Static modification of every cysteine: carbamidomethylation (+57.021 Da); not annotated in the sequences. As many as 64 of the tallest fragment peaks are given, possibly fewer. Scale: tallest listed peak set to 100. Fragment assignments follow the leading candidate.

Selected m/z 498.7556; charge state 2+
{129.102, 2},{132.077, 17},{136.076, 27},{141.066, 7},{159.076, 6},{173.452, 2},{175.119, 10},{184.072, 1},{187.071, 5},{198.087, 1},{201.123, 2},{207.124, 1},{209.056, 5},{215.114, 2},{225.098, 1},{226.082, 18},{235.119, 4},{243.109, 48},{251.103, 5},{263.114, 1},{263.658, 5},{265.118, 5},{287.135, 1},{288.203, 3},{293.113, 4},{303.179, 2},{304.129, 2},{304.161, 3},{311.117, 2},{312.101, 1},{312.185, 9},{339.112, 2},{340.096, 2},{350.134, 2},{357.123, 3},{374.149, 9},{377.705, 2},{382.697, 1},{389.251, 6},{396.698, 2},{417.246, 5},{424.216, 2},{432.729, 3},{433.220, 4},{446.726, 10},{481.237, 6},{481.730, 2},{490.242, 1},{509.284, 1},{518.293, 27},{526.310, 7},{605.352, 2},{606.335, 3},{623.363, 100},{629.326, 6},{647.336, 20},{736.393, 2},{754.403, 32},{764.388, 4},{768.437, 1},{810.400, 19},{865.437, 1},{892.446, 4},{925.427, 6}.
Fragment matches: 175.119 (y1 +R), 288.203 (y2 +L), 389.251 (y3 +T), 526.310 (y4 +H), 263.658 (y4(2+)), 623.363 (y5 +P), 312.185 (y5(2+)), 754.403 (y6 +M), 377.705 (y6(2+)), 243.109 (b2 +NQ), 374.149 (b3 +M), 509.284 (y4-NH3), 605.352 (y5-H2O), 606.335 (y5-NH3), 303.179 (y5-H2O(2+)), 736.393 (y6-H2O), 865.437 (y7-NH3), 432.729 (y7-H2O(2+)), 433.220 (y7-NH3(2+)), 225.098 (b2-H2O), 226.082 (b2-NH3), 357.123 (b3-NH3), 215.114 (a2), 490.242 (precursor-NH3(2+)), 207.124 (internal PH-CO), 235.119 (internal PH)
Proposed peptides:
* NQMPHTLR	99%
Elemental formula: C41H69N15O12S
Monoisotopic mass: 995.4971 Da
Cleavages seen: 6 of 7
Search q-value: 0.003
Termini: one end was not made by the enzyme
Residues whose order the peaks leave open: N1-Q2

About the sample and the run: Species in the dataset: Sulfurospirillum multivorans and Sulfurospirillum cavolei NBRC 109482. Experimental condition: material: cells; extract: crude extract, short SDS gel cleanup. Cleaved with trypsin. For these measurements the instrument was Orbitrap Fusion and fragmentation was done by HCD.